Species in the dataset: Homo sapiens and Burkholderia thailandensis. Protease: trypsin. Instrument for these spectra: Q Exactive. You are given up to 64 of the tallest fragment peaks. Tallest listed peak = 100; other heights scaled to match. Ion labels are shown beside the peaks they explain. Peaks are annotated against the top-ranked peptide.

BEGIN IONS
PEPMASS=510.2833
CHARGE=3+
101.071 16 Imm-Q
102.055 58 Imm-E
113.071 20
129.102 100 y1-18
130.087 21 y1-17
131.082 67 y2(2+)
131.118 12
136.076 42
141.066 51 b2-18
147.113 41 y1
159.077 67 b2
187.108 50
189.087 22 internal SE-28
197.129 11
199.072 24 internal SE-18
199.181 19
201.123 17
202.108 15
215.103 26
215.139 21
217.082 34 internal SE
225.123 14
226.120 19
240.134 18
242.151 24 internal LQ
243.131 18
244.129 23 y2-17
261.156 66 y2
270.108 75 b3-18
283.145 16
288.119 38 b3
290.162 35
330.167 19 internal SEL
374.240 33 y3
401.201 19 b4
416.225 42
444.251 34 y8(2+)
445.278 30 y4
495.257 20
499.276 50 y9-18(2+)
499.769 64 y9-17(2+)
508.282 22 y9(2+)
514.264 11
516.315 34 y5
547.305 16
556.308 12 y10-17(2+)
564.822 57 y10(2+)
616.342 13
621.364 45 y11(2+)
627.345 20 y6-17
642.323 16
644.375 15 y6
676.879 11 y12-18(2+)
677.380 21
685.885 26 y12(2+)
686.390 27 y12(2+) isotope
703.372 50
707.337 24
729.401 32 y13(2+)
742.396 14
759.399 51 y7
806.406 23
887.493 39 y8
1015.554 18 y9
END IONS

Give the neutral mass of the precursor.
1527.828 Da [(m/z − 1.00728) × 3].

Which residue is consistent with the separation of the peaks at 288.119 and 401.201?
The separation is 113.082, consistent with leucine or isoleucine (L/I) at residue mass 113.084.

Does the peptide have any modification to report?
Negative.

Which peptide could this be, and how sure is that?
ASELLQKDQAALNK, almost certain, 99%